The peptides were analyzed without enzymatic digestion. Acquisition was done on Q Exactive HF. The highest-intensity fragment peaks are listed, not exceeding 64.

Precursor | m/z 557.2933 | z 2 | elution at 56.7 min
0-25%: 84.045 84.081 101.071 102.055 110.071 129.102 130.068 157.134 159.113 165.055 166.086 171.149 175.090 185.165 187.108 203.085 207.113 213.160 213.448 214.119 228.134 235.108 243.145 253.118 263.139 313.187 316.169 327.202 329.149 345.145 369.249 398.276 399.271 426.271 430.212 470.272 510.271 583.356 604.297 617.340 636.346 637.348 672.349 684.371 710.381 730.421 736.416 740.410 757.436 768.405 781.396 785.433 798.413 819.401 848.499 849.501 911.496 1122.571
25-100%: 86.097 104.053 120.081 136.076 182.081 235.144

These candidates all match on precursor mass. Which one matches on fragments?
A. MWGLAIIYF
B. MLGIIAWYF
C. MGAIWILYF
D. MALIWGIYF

The answer is D.

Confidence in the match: secure
Annotation: 86.097 imm(L/I) | 104.053 imm(M) | 120.081 imm(F) | 136.076 imm(Y) | 166.086 y1 | 175.090 a2 | 203.085 b2 | 316.169 b3 | 329.149 y2 | 470.272 internal LIWG | 672.349 b6 | 757.436 a7 | 785.433 b7 | 798.413 y6 | 911.496 y7